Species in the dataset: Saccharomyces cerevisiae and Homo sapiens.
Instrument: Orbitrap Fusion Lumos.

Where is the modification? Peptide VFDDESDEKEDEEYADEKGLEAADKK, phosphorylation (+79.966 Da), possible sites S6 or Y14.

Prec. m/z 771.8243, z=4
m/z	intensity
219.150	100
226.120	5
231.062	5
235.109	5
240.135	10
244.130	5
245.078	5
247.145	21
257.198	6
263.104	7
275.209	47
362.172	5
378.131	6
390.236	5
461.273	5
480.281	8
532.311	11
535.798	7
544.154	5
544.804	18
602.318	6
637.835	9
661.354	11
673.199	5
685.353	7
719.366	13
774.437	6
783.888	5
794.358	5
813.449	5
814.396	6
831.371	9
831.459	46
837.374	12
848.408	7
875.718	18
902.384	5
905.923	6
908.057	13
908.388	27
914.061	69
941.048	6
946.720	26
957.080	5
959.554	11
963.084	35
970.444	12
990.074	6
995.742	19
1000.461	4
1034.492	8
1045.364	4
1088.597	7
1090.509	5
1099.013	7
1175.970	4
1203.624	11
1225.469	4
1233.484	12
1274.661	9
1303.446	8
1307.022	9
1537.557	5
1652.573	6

The site of modification is S6; the peptide is VFDDES(ph)DEKEDEEYADEKGLEAADKK. It is S6, and not Y14, that fits y13^2+ at 719.366, y17^2+ at 970.444 and y18^2+ at 1034.492.

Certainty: 99%
Marked peaks:
ion	m/z
a2	219.15
int DD	231.06
int YA	235.11
int DK	244.13
int DE	245.08
b2	247.15
y2-18	257.20
int FD	263.10
y2	275.21
b3	362.17
int FDD	378.13
y3	390.24
y4	461.27
y9^2+	480.28
y5	532.31
y10-18^2+	535.80
y10^2+	544.80
y11^2+	602.32
y12^2+	637.84
y6	661.35
y13^2+	719.37
y7	774.44
y14^2+	783.89
y8-18	813.45
y8	831.46
y15^2+	848.41
y16^2+	905.92
y24^3+	946.72
y9	959.55
y17^2+	970.44
y25^3+	995.74
y18^2+	1034.49
y10	1088.60
y19-17^2+	1090.51
y19^2+	1099.01
y11	1203.62
y12	1274.66